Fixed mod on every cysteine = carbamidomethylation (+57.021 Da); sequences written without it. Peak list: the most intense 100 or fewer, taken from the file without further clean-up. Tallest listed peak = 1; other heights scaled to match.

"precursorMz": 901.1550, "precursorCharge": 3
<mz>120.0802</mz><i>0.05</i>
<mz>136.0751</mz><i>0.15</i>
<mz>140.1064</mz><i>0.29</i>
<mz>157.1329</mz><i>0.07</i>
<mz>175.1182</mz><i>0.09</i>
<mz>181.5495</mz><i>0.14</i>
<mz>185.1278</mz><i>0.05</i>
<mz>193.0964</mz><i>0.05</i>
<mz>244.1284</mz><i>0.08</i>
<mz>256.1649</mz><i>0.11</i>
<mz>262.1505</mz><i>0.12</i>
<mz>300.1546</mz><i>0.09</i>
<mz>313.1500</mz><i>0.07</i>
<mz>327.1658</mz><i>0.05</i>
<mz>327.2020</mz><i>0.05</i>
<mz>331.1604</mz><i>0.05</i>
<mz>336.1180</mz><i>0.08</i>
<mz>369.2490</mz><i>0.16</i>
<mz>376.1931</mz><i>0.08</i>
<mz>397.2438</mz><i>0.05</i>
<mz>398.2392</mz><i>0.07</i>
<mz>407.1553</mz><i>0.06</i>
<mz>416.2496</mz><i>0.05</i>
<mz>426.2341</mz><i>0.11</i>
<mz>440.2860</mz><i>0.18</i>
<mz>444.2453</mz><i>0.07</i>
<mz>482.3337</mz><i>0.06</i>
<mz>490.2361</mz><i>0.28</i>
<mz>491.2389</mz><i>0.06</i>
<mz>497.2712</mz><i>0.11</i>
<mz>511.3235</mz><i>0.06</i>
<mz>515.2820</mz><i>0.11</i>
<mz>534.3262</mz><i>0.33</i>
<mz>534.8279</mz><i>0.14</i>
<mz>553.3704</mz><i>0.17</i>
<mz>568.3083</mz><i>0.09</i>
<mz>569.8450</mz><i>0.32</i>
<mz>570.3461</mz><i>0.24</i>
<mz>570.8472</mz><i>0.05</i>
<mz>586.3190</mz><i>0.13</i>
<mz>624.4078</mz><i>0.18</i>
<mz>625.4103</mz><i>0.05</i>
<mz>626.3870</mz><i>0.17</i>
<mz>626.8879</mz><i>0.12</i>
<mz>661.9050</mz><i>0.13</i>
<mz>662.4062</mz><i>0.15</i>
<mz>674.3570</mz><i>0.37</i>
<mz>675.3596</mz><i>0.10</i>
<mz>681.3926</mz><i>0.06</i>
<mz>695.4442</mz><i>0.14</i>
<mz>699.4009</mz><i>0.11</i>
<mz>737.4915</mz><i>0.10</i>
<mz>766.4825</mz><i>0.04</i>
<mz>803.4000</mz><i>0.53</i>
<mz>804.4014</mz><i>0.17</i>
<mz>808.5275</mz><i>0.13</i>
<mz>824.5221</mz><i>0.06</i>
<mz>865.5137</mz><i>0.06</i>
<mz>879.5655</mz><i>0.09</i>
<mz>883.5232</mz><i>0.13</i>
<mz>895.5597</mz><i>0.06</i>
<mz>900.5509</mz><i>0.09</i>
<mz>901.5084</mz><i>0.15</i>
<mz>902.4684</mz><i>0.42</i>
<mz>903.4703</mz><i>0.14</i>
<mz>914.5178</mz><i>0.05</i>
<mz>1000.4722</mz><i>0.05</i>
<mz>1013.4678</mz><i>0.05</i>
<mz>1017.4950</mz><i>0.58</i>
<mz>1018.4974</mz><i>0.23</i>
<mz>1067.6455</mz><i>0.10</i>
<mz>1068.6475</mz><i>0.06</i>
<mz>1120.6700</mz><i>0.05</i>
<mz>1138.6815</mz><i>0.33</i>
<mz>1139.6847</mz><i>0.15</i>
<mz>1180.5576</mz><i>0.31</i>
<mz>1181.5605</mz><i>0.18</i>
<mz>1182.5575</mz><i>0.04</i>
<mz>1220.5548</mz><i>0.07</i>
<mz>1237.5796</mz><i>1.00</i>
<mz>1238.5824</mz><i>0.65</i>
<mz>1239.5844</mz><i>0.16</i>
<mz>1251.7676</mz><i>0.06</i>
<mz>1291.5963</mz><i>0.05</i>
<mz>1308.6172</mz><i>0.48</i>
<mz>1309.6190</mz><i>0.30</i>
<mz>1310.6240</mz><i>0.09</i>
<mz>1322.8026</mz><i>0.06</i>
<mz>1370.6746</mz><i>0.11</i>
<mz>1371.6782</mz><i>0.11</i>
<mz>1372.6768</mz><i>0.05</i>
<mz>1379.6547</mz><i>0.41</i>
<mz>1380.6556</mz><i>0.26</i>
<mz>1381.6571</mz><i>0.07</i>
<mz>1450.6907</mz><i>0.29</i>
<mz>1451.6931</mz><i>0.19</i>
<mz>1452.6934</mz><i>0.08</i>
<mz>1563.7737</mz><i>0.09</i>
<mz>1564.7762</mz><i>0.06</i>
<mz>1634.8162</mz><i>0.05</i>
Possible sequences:
1. HKFTKALAAIGLAAVMSQSAMAENLK | 60%
Peak assignments: 1138.6815 b11, 569.8450 b11(2+), 1251.7676 b12, 626.3870 b12(2+), 1322.8026 b13, 661.9050 b13(2+), 1291.5963 y12-NH3, 1120.6700 b11-H2O, 256.1649 int ALA, 327.2020 int ALAA, 369.2490 int LAAI, 120.0802 Imm-F, 570.3461 b11(2+)+i, 570.8472 b11(2+)+2i, 626.8879 b12(2+)+i, 662.4062 b13(2+)+i, 1139.6847 b11+i

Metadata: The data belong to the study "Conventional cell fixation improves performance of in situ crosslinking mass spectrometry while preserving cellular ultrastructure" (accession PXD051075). Organisms in this study: Escherichia coli and Homo sapiens. The sample: strain: A549; material: cells; treatment: 4% formaldehyde fixation; dose: 1 mM labeling reagent; time: 30 min labeling; medium: Ham's F-12K with 10% FBS. Cleaved with trypsin. Instrument and fragmentation method: Orbitrap Eclipse, HCD.